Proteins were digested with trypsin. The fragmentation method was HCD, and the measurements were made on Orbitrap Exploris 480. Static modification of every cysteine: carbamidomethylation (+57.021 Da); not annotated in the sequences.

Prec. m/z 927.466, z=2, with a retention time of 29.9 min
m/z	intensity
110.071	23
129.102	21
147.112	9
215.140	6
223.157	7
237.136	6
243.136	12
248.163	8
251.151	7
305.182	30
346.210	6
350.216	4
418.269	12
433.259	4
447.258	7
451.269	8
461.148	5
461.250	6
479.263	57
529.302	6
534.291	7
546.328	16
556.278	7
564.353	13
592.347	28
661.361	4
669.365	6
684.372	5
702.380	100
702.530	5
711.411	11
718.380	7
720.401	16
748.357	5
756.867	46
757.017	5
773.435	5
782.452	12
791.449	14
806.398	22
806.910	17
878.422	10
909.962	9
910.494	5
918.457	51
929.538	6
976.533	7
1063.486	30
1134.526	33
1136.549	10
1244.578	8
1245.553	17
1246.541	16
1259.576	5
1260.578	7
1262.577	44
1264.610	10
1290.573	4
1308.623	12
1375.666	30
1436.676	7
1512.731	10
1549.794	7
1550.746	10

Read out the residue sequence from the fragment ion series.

Precursor m/z 927.466 at 2+ works out to 1852.917 Da neutral mass.

Starting from water plus a proton (19.018), the y series reads from the C-terminus:
y1 147.112: +128.094 = K
y2 248.163: +101.051 = T
y3 305.182: +57.019 = G
y4 418.269: +113.087 = L/I
y5 546.328: +128.059 = Q
y6 661.361: +115.033 = a mass that would fit D
y7 718.380: +57.019 = G
y 1063.486: +345.106 = residues left unassigned
y 1134.526: +71.040 = A
y 1262.577: +128.051 = Q
y 1375.666: +113.089 = L/I
y 1512.731: +137.065 = H
MH+ minus the last y ion: 341.19 = residues left unassigned

b-ion series, N-terminus onward, starting at 1.007 (a proton):
b2 243.136: +242.129 = maybe E + L/I, or K + N; order not shown
b4 479.263: +236.127 = maybe H + V; order not shown
b5 592.347: +113.084 = L/I
b6 720.401: +128.054 = Q
b7 791.449: +71.048 = A
b9 976.533: +185.084 = maybe A + N, or G + Q; order not shown
b10 1136.549: +160.016 = C(+57.02)
b 1436.676: +300.127 = maybe H + Y, or N + W; order not shown

b 243.136 plus y 1512.731 differs from the neutral mass plus two protons by 99.07 = V

Sequence with mass gaps: (242.129 Da)VHLQA(185.084 Da)CG(115.033 Da)QLGTK. Leu and Ile weigh the same, so both are written L.

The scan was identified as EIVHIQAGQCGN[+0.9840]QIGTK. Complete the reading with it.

- EI: calculated 242.127, observed 242.129
- GQ: calculated 185.080, observed 185.084
- N[+0.9840]: calculated 115.027, observed 115.033
The peptide's calculated mass is 1852.910 Da.

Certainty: confident
Ion assignments: 702.380 = b6-18, 479.263 = b4, 918.457 = parent-18^2, 756.867 = y14^2, 1262.577 = y12, 1134.526 = y11, 305.182 = y3, 1375.666 = y13, 1063.486 = y10, 592.347 = b5, 110.071 = H immonium, 806.398 = y15^2, 129.102 = y1-18, 1245.553 = y12-17, 546.328 = y5, 720.401 = b6, 791.449 = b7, 564.353 = a5, 243.136 = b2, 418.269 = y4, 1308.623 = b12, 1512.731 = y14, 1136.549 = b10, 147.112 = y1, 248.163 = y2, 451.269 = a4, 1244.578 = y12-18, 976.533 = b9, 718.380 = y7, 251.151 = int HI, 1436.676 = b13, 223.157 = int HI-28, 237.136 = int VH, 215.140 = a2, 461.250 = b4-18, 529.302 = y5-17, 773.435 = b7-18, 461.148 = int QCGN[+0.9840], 748.357 = y14-17^2, 661.361 = y6, 1290.573 = b12-18